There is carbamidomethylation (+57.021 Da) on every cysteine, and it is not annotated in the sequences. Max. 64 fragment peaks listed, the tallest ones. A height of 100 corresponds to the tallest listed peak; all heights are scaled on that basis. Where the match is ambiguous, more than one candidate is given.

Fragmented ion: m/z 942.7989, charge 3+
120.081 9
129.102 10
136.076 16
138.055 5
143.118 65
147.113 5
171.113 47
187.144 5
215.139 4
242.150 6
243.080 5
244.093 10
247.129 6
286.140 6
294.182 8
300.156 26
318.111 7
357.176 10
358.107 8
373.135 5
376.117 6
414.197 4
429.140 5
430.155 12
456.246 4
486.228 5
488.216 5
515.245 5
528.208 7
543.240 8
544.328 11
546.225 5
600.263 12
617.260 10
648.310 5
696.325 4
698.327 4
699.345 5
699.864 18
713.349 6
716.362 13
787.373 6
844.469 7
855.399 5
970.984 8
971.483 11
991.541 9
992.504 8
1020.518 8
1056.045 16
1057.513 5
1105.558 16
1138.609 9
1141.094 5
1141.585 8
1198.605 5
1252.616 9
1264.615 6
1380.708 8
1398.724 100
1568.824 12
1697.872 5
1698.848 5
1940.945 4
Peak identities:
- 1398.724: y11+
- 143.118: a2+
- 171.113: b2+
- 300.156: b3+
- 699.864: y11++
- 136.076: Imm-Y
- 1105.558: y19++
- 1056.045: y18++
- 430.155: internal NEEG
- 1568.824: y13+
- 971.483: y16++ iso1
- 544.328: y4+
- 357.176: internal DAVA
- 617.260: b6+
- 244.093: internal NE
- 129.102: y1-H2O+
- 120.081: Imm-F
- 1138.609: y9+
- 991.541: y8+
- 358.107: internal EMD-H2O
- 1380.708: y11-H2O+
- 970.984: y16++
- 1020.518: y17++
- 294.182: y2+
- 318.111: internal MDA
- 844.469: y7+
- 528.208: b5-H2O+
- 286.140: internal DAV
- 787.373: b8+
- 376.117: internal EMD
- 242.150: internal AVA
- 373.135: internal NEE
- 147.113: y1+
- 546.225: b5+
- 1198.605: y21++
- 1697.872: y14+
- 1141.094: y20++
- 699.345: y6-NH3+
- 1940.945: y16+
- 414.197: internal AVNE
- 698.327: b7-H2O+
Best candidate: GLEMDAVAVNEEGIPYFFKGDHLFK
Chance of being right: 0.99
Could also be: none close
Formula: C131H192N30O38S
Calculated mass: 2825.3735 Da
Error: +0.5 ppm
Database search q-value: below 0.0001
Precursor neutral mass: 2825.375 Da
Residues the ladder does not order: G1-L2, N10-E11, G13-I14, P15-Y16, K19-D21, H22-L23

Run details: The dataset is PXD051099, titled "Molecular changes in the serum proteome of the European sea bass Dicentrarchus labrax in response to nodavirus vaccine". Sample: Dicentrarchus labrax. Conditions of this sample: material: blood serum. Protease: trypsin. MS used: Orbitrap Exploris 480.